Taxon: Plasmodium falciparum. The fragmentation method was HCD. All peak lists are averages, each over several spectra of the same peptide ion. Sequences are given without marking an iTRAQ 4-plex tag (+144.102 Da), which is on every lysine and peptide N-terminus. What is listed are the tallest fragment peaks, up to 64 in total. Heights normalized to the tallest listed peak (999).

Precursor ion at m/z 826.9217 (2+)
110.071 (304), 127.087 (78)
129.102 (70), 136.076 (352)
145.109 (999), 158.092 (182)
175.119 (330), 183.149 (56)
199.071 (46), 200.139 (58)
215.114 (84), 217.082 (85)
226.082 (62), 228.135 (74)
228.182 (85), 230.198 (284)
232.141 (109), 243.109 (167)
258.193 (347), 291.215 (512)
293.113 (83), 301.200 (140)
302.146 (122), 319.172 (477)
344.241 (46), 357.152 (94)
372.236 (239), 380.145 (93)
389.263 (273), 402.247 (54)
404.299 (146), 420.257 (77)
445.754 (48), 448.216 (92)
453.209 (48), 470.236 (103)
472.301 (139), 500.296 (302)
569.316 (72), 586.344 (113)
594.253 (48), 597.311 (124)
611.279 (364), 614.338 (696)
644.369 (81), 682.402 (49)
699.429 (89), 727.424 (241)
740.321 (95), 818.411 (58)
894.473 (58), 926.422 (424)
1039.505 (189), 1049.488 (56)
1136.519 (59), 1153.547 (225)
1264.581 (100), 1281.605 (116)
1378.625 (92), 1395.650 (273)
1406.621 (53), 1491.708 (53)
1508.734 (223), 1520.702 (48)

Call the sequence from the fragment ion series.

The 2+ precursor at m/z 826.9217 corresponds to a neutral mass of 1651.829 Da.

y series (read from the C-terminus; start 19.018, water plus a proton):
y1 175.119: +156.101 = R
y2 232.141: +57.022 = G
y3 319.172: +87.031 = S
y4 448.216: +129.044 = E
y5 611.279: +163.063 = Y
y6 740.321: +129.042 = E
y8 926.422: +186.101 = a gap that could be S + V
y9 1039.505: +113.083 = L/I
y10 1153.547: +114.042 = N
y11 1281.605: +128.058 = Q
y12 1395.650: +114.045 = N
From: last y ion; to: whole peptide (MH+); difference: 257.19 = L/I with the terminal +144.10

b series, N-terminal end first, starting from the mass of a proton (1.007):
b1 258.193: +257.186 = L/I with the terminal +144.10
b2 372.236: +114.043 = N
b3 500.296: +128.060 = Q
b4 614.338: +114.042 = N
b5 727.424: +113.086 = L/I

From these steps alone: LNQNL<186.101>EYESGR. Any L could be I.

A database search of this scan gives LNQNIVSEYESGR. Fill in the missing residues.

186.101 Da is VS, whose residues add up to 186.100.
Calculated mass 1651.829 Da; observed 1651.829 Da.

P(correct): 99%
Annotation:
mz,ion
175.119,y1+
232.141,y2+
319.172,y3+
448.216,y4+
611.279,y5+
740.321,y6+
926.422,y8+
1039.505,y9+
1153.547,y10+
1281.605,y11+
1395.650,y12+
258.193,b1+
372.236,b2+
500.296,b3+
614.338,b4+
727.424,b5+
158.092,y1-NH3+
215.114,y2-NH3+
302.146,y3-NH3+
594.253,y5-NH3+
1136.519,y10-NH3+
1264.581,y11-NH3+
1378.625,y12-NH3+
597.311,b4-NH3+
230.198,a1+
344.241,a2+
472.301,a3+
586.344,a4+
699.429,a5+
818.411,prec-NH3++
199.071,int. SE-H2O
200.139,int. NI-CO
217.082,int. SE
228.135,int. NI
243.109,int. NQ
293.113,int. EY
357.152,int. NQN
380.145,int. SEY
470.236,int. NQNI
136.076,imm(Y)
145.109,intact tag